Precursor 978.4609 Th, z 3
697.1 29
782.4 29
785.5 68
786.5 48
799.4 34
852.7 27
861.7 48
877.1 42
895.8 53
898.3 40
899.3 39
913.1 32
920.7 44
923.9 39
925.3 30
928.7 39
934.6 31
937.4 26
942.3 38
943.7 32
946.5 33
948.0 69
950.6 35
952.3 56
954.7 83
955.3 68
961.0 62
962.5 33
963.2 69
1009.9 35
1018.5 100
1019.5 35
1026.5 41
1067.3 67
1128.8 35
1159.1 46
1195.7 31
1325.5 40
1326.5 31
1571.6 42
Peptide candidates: {"IEDAVDAAIQWLDANQLGEVDEFEDK": "highly likely"}
Modifications: none
Formula: C128H193N31O48
Calculated mass: 2932.3614 Da
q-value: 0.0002
Measured neutral mass: 2932.361 Da
Residues whose order the peaks leave open: I1-I9, D13-Q16, E19-V20, D21-K26
Assigned peaks:
697.1 29 <b7-NH3>
782.4 29 <y6>
785.5 68 <none>
786.5 48 <none>
799.4 34 <none>
852.7 27 <y15-NH3^2+ or y15-H2O^2+>
861.7 48 <y15^2+>
877.1 42 <b16^2+>
895.8 53 <none>
898.3 40 <b9>
899.3 39 <none>
913.1 32 <none>
920.7 44 <none>
923.9 39 <none>
925.3 30 <none>
928.7 39 <none>
934.6 31 <none>
937.4 26 <none>
942.3 38 <none>
943.7 32 <none>
946.5 33 <none>
948.0 69 <none>
950.6 35 <none>
952.3 56 <none>
954.7 83 <y16^2+>
955.3 68 <none>
961.0 62 <none>
962.5 33 <b18^2+>
963.2 69 <none>
1009.9 35 <none>
1018.5 100 <y17^2+>
1019.5 35 <none>
1026.5 41 <b10>
1067.3 67 <y9>
1128.8 35 <none>
1159.1 46 <none>
1195.7 31 <none>
1325.5 40 <b12>
1326.5 31 <b12 isotope>
1571.6 42 <none>

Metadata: Cleaved with trypsin. These are CID spectra. Fragment m/z values are accurate only to about 0.5.